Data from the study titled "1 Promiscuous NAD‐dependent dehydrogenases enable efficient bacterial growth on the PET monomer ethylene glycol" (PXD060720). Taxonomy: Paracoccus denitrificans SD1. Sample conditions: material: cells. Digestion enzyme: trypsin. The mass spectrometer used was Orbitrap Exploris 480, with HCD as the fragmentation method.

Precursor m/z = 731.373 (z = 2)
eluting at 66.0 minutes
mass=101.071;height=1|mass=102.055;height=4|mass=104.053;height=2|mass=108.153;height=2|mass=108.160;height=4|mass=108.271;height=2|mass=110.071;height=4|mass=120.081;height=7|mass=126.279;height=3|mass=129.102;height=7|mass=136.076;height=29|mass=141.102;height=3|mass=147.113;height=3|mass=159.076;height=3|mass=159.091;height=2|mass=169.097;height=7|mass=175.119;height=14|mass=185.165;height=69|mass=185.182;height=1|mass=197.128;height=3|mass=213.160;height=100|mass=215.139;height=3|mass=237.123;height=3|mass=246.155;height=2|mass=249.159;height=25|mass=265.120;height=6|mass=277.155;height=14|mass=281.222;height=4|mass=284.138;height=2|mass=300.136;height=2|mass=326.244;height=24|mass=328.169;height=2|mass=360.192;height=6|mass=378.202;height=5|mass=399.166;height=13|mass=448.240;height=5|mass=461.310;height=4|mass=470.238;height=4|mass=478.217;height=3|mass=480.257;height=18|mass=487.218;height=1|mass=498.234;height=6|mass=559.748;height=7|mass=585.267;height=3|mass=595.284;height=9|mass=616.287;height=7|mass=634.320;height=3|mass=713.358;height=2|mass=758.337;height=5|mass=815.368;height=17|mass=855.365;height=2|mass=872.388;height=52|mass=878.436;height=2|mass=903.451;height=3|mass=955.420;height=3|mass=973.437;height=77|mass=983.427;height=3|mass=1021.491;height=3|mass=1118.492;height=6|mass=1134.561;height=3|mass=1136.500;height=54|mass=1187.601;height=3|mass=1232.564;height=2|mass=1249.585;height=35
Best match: LVLYTGGYDSFAR [firm, 99%]
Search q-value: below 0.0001 | Protein: ABC transporter related protein (Pden_1747, A1B2V0) | Location: 221-233 | Taxon: Paracoccus denitrificans | Neutral mass: 1460.731 Da | Residues whose order the peaks leave open: L1-V2, G7-Y8, S10-F11
Peak identities:
y(1) 175.119
y(2) 246.155
y(4) 480.257
y(5) 595.284
y(7) 815.368
y(8) 872.388
y(9) 973.437
y(9)²⁺ 487.218
y(10) 1136.500
y(11) 1249.585
b(2) 213.160
b(3) 326.244
y(8)-NH3 855.365
y(9)-H2O 955.420
y(9)-H2O²⁺ 478.217
y(10)-H2O 1118.492
y(10)-H2O²⁺ 559.748
y(11)-NH3 1232.564
y(11)-H2O²⁺ 616.287
a(2) 185.165
internal TG 159.076
internal YT-CO 237.123
internal LY-CO 249.159
internal YT 265.120
internal LY 277.155
internal LYT-H2O 360.192
internal LYT 378.202
F immonium 120.081
Y immonium 136.076